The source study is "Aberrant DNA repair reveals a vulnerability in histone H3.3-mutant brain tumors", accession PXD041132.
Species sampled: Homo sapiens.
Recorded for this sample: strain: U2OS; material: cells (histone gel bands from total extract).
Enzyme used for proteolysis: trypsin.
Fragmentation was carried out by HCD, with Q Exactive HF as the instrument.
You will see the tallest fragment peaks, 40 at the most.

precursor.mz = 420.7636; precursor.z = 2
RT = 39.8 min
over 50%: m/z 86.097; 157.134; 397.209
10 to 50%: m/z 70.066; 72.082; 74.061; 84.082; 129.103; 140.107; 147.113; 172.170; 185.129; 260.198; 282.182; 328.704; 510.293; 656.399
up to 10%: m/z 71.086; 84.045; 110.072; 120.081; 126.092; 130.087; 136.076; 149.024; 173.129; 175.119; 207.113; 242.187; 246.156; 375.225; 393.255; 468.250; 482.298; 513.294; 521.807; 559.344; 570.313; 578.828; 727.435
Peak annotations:
86.097,Imm-L/I
157.134,a(2)
397.209,int. PK[+56.0262]D
656.399,y(5)
260.198,y(2)
328.704,y(5)^2
129.103,y(1)-H2O
185.129,b(2)
70.066,Imm-P
84.082,Imm-K-NH3
147.113,y(1)
510.293,int. PK[+56.0262]DI
282.182,b(3)
375.225,y(3)
130.087,y(1)-NH3
559.344,y(4)
468.250,int. APK[+56.0262]D
727.435,y(6)
242.187,y(2)-H2O
Top candidate: LAPK[+56.0262]DIK [strong, 90%]
PTMs: propionylation on K4 | Molecular formula: C39H69N9O11 | Error: +1.2 ppm | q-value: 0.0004 | Protein match: Beta-centractin (ACTR1B, P42025) | Protein positions: 321-327 | Protein's organism: Homo sapiens | Order not shown by the fragments: none